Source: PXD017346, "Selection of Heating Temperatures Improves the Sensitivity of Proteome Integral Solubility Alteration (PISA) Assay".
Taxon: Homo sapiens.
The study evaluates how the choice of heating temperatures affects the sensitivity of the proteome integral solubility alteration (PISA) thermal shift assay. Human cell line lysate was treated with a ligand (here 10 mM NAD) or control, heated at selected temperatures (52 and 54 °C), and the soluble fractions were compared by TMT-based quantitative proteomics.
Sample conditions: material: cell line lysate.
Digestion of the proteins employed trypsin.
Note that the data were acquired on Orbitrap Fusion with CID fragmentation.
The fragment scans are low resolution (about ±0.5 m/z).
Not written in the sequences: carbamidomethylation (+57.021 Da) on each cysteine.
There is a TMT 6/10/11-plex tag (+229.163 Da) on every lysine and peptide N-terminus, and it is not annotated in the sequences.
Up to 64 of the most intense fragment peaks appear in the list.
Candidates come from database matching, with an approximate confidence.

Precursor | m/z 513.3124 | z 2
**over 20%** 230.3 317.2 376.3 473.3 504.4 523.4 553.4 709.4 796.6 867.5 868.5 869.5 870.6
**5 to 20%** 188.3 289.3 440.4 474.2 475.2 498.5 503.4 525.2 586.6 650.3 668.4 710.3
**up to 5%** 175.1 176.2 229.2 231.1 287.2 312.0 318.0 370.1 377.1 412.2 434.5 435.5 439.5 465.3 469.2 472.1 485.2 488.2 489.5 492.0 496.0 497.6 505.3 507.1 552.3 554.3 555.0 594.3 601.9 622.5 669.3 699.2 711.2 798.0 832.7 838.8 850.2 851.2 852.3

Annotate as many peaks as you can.
175.1 y1 +R; 440.4 y4 +AGH; 553.4 y5 +L; 709.4 y6 +R; 317.2 b1 +S; 473.3 b2 +R; 586.6 b3 +L; 289.3 a1; 504.4 p-H2O 2+; 474.2 b2 isotope; 554.3 y5 isotope; 710.3 y6 isotope

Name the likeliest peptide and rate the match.
SRLAGHR
Posterior probability: 85%